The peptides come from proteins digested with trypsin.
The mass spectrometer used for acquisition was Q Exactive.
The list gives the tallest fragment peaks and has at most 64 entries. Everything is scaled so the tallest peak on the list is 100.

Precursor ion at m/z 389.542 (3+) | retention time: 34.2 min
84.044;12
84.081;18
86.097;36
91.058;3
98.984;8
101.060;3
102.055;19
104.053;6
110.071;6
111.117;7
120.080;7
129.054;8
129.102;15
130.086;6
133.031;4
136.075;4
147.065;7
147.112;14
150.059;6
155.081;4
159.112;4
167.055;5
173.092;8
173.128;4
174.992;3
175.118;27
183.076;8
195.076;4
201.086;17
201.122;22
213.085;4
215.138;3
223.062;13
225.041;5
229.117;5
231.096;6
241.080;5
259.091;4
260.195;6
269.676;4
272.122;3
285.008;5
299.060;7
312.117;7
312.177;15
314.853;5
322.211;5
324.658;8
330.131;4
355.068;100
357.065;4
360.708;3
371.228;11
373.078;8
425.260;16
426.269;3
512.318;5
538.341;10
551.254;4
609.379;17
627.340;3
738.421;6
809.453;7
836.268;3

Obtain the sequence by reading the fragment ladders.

A neutral mass of 1165.604 Da follows from the precursor at m/z 389.542 with charge 3+.

Start at 19.018 (water plus a proton) and follow the y series from the C-terminus:
y1 175.118: +156.100 = R
y2 312.177: +137.059 = H
y3 425.260: +113.083 = L/I
y4 538.341: +113.081 = L/I
y5 609.379: +71.038 = A
y6 738.421: +129.042 = E
y7 809.453: +71.032 = A
Intact peptide (MH+) less the final y ion: 357.16 = an unresolved gap

Reading, N- to C-terminus: (357.16 Da)AEALLHR (unresolved stretches are given as masses). Mass does not tell L from I, so L stands for either.

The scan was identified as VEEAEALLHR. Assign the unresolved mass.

VEE weighs 357.154, for the gap of 357.16.
Its calculated mass is 1165.609 Da, and the precursor gives 1165.604.

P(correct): 99%
Fragment ions: imm. E-H2O 84.044, imm. L/I 86.097, imm. E 102.055, imm. H 110.071, y1 175.118, a2 201.122, b2 229.117, y4^2 269.676, internal AEA 272.122, internal EEA-H2O 312.117, y2 312.177, internal EEA 330.131, y6-H2O^2 360.708, y3 425.260, y4 538.341, y5 609.379, y6 738.421, y7 809.453